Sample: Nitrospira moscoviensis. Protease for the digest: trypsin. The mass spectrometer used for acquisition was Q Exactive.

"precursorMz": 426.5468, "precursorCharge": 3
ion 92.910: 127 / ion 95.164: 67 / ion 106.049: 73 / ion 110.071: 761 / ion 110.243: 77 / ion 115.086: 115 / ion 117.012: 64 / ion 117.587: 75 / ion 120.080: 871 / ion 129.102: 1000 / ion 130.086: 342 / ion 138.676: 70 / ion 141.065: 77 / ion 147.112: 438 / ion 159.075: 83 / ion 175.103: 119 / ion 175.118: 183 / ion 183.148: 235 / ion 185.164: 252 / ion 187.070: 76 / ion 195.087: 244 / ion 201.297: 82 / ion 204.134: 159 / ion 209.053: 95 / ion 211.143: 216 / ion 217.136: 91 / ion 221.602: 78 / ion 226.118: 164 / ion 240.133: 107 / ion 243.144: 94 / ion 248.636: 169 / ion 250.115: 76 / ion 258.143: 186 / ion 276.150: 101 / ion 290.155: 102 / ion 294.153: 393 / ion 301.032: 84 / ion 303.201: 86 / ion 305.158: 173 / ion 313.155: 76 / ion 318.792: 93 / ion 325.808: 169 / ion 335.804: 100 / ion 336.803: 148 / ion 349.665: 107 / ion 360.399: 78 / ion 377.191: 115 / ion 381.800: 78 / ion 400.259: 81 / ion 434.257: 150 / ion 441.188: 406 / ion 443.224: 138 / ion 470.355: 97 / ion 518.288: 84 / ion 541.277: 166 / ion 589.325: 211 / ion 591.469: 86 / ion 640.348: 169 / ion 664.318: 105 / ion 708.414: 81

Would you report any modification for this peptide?
Reportable modification: yes; oxidation on M4.

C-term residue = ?
Lysine [K].

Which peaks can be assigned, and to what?
- y1 +K, 147.112
- y2 +E, 276.150
- y4 +NK, 518.288
- y5 +A, 589.325
- b2 +HG, 195.087
- b3 +V, 294.153
- b4 +M[Oxidation], 441.188
- y1-H2O, 129.102
- y1-NH3, 130.086
- y2-H2O, 258.143
- b4-CH4SO, 377.191
- internal ANKE, 443.224
- Imm-H, 110.071
- Imm-F, 120.080

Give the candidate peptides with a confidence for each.
HGVM[Oxidation]FTANKEK, probability 99%

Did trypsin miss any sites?
1 altogether: after K9.